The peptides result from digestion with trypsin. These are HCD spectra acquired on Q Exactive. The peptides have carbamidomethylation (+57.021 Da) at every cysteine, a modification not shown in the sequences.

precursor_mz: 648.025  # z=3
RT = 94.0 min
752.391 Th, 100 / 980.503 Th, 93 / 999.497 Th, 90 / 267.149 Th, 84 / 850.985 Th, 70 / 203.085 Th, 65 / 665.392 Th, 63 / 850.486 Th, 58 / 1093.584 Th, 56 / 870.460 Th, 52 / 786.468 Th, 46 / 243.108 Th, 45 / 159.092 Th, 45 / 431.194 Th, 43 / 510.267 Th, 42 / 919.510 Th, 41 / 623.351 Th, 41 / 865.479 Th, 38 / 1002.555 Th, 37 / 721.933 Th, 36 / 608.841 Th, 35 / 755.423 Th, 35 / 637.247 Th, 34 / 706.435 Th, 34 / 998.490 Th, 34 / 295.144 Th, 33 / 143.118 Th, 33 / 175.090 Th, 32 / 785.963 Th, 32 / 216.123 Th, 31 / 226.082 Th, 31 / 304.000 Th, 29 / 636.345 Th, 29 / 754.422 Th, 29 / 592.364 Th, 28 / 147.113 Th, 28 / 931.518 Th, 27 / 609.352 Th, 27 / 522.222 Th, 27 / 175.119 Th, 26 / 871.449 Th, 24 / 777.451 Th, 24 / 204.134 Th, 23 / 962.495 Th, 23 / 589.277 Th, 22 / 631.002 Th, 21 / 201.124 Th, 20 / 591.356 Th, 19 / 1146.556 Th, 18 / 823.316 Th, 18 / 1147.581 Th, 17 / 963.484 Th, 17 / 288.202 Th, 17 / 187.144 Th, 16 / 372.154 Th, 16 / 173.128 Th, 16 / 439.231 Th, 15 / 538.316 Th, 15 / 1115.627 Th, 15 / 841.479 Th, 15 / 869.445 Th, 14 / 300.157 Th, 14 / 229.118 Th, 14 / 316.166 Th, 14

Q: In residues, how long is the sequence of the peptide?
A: Residues: 17.

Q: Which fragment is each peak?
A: y1 +K 147.113 | y2 +G 204.134 | y8 931.518 | y9 +A 1002.555 | y10 +L 1115.627 | y11^2 +T 608.841 | y12^2 +L 665.392 | y13^2 +L 721.933 | y14^2 +Q 785.963 | y15^2 +E 850.486 | b2 +NQ 243.108 | b3 +E 372.154 | y14-NH3^2 777.451 | y15-H2O^2 841.479 | b2-NH3 226.082 | y14^2+i 786.468 | y15^2+i 850.985

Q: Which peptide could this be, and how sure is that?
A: NQEQLLTLASILREEGK 99%